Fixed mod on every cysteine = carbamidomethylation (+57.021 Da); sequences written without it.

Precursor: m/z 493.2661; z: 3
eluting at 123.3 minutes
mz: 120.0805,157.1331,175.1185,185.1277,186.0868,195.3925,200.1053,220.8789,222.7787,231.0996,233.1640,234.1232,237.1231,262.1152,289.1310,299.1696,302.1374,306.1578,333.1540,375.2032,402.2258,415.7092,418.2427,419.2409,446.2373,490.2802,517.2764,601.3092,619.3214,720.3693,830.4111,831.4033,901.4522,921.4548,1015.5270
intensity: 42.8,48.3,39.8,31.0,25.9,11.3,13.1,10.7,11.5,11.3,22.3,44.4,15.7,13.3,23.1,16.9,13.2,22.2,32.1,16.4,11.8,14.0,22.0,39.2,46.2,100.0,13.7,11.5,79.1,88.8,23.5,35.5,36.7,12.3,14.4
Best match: LANFLAQTEALMR
Confidence: 99%
Molecular formula: C65H108N18O19S | Calculated monoisotopic mass: 1476.7759 Da | Share of listed intensity explained: 86% | Bond coverage: 9 of 12 | Observed mass: 1476.776 Da | Termini: one end was not made by the enzyme | Order not shown by the fragments: L1-A2, L5-Q7
Labelled peaks: imm. F (120.0805) | a2 (157.1331) | y1 (175.1185) | b2 (185.1277) | int AN (186.0868) | int NF-CO (234.1232) | int NF (262.1152) | y2-NH3 (289.1310) | b3 (299.1696) | y2 (306.1578) | int ANF (333.1540) | int NFL (375.2032) | y7-H2O++ (415.7092) | a4 (418.2427) | y3 (419.2409) | b4 (446.2373) | y4 (490.2802) | y5-H2O (601.3092) | y5 (619.3214) | y6 (720.3693) | y7-H2O (830.4111) | y7-NH3 (831.4033) | y8-H2O (901.4522) | y9-NH3 (1015.5270)

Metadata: Material from Homo sapiens was analysed. Conditions of this sample: material: L-PRF conditioned medium; extract: conditioned medium, 3 kDa ultrafiltration. For digestion, trypsin was used. MS/MS on LTQ Orbitrap Elite, fragmentation by HCD.